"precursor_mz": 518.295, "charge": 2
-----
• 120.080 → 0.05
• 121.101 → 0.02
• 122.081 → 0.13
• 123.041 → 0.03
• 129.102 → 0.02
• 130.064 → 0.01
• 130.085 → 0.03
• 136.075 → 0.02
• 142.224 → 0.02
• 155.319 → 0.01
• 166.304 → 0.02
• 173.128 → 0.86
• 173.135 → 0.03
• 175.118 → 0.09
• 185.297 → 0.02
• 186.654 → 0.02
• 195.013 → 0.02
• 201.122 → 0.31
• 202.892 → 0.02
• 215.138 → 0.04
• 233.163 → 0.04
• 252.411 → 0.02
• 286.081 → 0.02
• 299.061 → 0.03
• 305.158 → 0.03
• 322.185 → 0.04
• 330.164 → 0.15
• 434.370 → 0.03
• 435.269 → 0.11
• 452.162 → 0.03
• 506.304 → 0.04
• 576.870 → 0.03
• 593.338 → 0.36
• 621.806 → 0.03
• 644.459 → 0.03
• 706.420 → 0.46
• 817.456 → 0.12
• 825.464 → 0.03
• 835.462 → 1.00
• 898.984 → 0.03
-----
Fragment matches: y1 175.12, y2 322.19, y3 435.27, y4 506.30, y5 593.34, y6 706.42, y7 835.46, b2 201.12, b3 330.16, y2-NH3 305.16, y7-H2O 817.46, a2 173.13, immonium F 120.08
Suggested sequence: SIELSALFR, 99%
Molecular formula: C47H78N12O14
Calculated monoisotopic mass: 1034.5760 Da
Matched intensity: 83%
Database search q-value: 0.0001
Order not fixed by the main ion series: S1-I2

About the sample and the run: In terms of species, the sample is from Arabidopsis thaliana. Sample details: strain: Col-0; extract: anti-YFP co-immunoprecipitate. Proteolysis: trypsin. Acquired on Q Exactive. Processing: isotope clusters collapsed and converted to charge 1; other peaks left as measured.